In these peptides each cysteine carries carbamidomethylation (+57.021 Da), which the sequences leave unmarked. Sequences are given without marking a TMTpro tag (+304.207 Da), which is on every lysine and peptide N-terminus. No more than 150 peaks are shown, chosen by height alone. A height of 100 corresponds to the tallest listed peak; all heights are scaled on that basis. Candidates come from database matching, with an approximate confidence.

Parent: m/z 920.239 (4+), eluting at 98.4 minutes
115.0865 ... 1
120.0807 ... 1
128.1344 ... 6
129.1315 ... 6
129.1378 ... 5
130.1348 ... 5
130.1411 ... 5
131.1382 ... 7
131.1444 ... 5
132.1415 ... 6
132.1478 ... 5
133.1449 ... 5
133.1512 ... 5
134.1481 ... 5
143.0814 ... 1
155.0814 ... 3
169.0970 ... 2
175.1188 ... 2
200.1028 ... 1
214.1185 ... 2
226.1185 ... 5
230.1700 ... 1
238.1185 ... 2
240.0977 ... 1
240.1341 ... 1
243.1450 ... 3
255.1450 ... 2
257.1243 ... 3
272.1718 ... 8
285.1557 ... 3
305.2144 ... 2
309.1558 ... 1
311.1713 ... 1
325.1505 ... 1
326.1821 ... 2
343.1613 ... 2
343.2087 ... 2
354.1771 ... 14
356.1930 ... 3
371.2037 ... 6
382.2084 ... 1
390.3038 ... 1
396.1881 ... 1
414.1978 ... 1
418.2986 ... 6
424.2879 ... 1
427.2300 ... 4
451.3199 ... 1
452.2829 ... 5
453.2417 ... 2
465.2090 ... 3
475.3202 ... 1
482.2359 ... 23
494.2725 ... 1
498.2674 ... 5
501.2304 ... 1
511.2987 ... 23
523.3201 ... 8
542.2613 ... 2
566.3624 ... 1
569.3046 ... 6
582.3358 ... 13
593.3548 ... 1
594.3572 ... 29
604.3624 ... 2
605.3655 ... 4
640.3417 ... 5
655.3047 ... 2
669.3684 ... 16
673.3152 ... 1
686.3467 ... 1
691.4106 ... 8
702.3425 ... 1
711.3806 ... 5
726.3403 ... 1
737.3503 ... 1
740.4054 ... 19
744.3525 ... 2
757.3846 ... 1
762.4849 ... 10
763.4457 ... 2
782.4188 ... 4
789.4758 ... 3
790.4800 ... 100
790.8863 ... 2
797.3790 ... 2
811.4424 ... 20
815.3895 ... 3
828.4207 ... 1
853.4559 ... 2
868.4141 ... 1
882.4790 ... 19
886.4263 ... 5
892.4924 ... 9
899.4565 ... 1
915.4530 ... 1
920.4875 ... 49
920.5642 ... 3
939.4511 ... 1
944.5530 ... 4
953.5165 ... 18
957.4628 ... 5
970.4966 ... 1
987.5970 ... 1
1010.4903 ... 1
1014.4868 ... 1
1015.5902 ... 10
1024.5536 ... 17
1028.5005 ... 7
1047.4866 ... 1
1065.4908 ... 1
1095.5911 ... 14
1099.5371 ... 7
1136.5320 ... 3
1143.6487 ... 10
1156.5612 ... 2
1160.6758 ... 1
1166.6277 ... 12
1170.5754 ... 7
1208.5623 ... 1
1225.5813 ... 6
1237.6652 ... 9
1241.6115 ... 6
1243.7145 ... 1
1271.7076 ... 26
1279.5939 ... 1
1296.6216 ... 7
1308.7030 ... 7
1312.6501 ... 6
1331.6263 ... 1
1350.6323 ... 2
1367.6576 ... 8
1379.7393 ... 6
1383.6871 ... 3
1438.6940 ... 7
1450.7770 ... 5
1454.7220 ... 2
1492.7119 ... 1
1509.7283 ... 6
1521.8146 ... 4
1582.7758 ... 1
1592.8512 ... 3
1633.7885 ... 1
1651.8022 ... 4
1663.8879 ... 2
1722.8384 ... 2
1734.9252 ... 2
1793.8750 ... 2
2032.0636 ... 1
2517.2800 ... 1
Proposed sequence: FAAPVPGAQQPSASASTAAAAAAAAAAAAAAAASAPAAPR, 0.99
Molecular formula: C153[13C]7H258N46[15N]2O51
Calculated monoisotopic mass: 3676.9246 Da
Intensity explained: 67%
Cleavages seen: 30 of 39
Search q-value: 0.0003
Protein match: RING-type E3 ubiquitin transferase (Znrf2, A0ABK0LSC4)
Residues: 40-79
What each peak is: 175.12 [y1 +R], 272.17 [y2 +P], 343.21 [y3 +A], 511.30 [y5 +PA], 582.34 [y6 +A], 669.37 [y7 +S], 740.41 [y8 +A], 811.44 [y9 +A], 882.48 [y10 +A], 953.52 [y11 +A], 1024.55 [y12 +A], 1095.59 [y13 +A], 1166.63 [y14 +A], 1237.67 [y15 +A], 1308.70 [y16 +A], 1379.74 [y17 +A], 1450.78 [y18 +A], 1521.81 [y19 +A], 1592.85 [y20 +A], 1663.89 [y21 +A], 1734.93 [y22 +A], 452.28 [b1 +F], 523.32 [b2 +A], 594.36 [b3 +A], 691.41 [b4 +P], 790.48 [b5 +V], 944.55 [b7 +PG], 1015.59 [b8 +A], 1143.65 [b9 +Q], 1271.71 [b10 +Q], 255.15 [y2-NH3], 326.18 [y3-NH3], 494.27 [y5-NH3], 2517.28 [y31-H2O], 424.29 [a1], 566.36 [a3], 762.48 [a5], 987.60 [a8], 1243.71 [a10], 115.09 [int(AA-CO)], 143.08 [int(AA)], 155.08 [int(PG)], 169.10 [int(AP)], 200.10 [int(AQ)], 214.12 [int(AAA)], 226.12 [int(QP)], 240.13 [int(AAP)], 257.12 [int(QQ)], 285.16 [int(AAAA)], 311.17 [int(APAA)], 343.16 [int(PSAS)], 354.18 [int(QQP)], 414.20 [int(PSASA)], 482.24 [int(PGAQQ)], 501.23 [int(PSASAS)], 120.08 [immonium F], 305.21 [tag ion], 128.13 [tag reporter], 129.13 [tag reporter], 129.14 [tag reporter], 130.13 [tag reporter], 130.14 [tag reporter], 131.14 [tag reporter], 131.14 [tag reporter], 132.14 [tag reporter], 132.15 [tag reporter], 133.14 [tag reporter], 133.15 [tag reporter], 134.15 [tag reporter]

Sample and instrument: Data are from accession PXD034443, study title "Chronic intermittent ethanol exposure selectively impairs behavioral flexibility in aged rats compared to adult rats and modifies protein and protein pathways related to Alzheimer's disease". Source species: Rattus norvegicus. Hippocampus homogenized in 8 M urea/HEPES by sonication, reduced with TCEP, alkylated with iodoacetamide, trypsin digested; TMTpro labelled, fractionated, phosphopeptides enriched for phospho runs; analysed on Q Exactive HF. Experimental condition: material: hippocampus; time: aged (70 weeks old at start); tmt mix: ethanol gavage and water gavage rats; fraction: 15. The proteins were cleaved with trypsin. Source instrument: Q Exactive HF.